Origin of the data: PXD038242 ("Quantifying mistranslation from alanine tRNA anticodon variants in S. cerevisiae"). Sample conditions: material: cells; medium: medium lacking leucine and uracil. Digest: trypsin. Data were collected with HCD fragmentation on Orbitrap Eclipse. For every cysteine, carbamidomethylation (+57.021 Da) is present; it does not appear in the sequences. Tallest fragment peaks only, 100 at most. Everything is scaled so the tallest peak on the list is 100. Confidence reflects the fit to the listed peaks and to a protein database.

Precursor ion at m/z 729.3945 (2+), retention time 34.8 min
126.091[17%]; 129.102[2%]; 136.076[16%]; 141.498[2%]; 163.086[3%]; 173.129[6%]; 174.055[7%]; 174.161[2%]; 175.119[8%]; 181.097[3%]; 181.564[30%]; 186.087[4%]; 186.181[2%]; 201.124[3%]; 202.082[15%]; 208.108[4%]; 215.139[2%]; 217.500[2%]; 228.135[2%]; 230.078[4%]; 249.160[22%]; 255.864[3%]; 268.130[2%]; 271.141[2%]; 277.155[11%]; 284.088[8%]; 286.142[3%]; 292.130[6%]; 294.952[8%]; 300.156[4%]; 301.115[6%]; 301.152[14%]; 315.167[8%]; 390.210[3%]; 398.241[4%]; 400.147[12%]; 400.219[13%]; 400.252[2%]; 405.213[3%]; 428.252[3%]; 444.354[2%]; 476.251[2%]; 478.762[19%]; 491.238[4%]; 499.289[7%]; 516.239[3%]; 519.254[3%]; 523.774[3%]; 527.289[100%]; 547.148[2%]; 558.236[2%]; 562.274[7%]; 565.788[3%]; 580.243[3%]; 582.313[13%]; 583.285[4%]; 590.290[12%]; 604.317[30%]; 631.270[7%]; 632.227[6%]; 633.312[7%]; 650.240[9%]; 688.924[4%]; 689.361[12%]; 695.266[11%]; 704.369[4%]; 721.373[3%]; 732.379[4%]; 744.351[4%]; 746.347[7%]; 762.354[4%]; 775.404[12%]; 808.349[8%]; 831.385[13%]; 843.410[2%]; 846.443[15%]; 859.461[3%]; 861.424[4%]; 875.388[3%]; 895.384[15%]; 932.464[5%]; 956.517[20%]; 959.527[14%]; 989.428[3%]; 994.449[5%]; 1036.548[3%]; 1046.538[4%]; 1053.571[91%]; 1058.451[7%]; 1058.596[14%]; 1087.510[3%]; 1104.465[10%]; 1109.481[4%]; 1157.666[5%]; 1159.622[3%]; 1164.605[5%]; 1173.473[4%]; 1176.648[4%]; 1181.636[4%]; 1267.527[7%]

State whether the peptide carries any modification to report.
Modified: yes (acetylation on K6).

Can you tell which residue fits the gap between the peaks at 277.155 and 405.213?
Difference 128.058, in line with glutamine (Q) (residue mass 128.059).

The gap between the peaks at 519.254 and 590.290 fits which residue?
The spacing comes out at 71.036. That corresponds to alanine (A), residue mass 71.037.

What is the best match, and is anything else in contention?
LYQPPK(+42.01)VAEQSR
Assignment confidence: almost certain

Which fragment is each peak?
- 126.091: imm K(ac)-NH3
- 136.076: imm Y
- 175.119: y1+
- 249.160: a2+
- 277.155: b2+
- 292.130: internal-YQ
- 300.156: internal-VAE
- 390.210: y3+
- 405.213: b3+
- 478.762: y8++
- 519.254: y4+
- 527.289: y9++
- 582.313: y10-H2O++
- 590.290: y5+
- 689.361: y6+
- 859.461: y7+
- 956.517: y8+
- 1036.548: y9-NH3+
- 1053.571: y9+
- 1164.605: y10-NH3+
- 1181.636: y10+

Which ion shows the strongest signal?
The annotation at m/z 527.289 is y9++, which stands for the last 9 residues (PPKVAEQSR), charge 2+.

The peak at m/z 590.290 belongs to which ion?
Identity of m/z 590.290: y5+ - the last 5 residues (AEQSR), charge 1+.